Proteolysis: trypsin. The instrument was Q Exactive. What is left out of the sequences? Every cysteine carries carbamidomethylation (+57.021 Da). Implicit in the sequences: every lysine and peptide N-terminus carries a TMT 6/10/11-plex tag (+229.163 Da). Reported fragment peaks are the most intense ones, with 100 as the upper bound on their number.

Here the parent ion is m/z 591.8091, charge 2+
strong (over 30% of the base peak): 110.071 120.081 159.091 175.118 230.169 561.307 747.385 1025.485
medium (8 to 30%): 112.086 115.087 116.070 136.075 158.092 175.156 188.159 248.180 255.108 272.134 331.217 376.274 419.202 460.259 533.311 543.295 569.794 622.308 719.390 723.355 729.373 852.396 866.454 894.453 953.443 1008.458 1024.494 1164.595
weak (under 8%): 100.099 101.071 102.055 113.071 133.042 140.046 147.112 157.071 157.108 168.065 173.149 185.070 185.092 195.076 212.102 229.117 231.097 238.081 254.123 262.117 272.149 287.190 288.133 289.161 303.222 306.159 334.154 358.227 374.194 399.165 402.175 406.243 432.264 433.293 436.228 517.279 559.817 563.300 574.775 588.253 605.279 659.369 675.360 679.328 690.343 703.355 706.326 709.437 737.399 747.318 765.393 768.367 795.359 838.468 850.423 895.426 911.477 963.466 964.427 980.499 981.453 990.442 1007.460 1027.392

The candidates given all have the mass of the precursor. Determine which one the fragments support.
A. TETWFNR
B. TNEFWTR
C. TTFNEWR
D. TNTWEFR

The peptide is TETWFNR (A). Matched b and y ion counts: 11 for A, 3 for B, 4 for C and 3 for D.

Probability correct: 0.99
Fragment assignments: 102.055 = imm. E, 112.086 = imm. R-17, 120.081 = imm. F, 157.108 = y1-18, 158.092 = y1-17, 159.091 = imm. W, 175.118 = y1, 230.169 = cleaved tag, 231.097 = internal ET, 262.117 = internal FN, 272.134 = y2-17, 288.133 = internal TW, 289.161 = y2, 303.222 = a1, 306.159 = internal WF-28, 331.217 = b1, 334.154 = internal WF, 419.202 = y3-17, 432.264 = a2, 436.228 = y3, 460.259 = b2, 533.311 = a3, 543.295 = b3-18, 561.307 = b3, 605.279 = y4-17, 622.308 = y4, 706.326 = y5-17, 719.390 = a4, 723.355 = y5, 729.373 = b4-18, 747.385 = b4, 852.396 = y6, 866.454 = a5, 894.453 = b5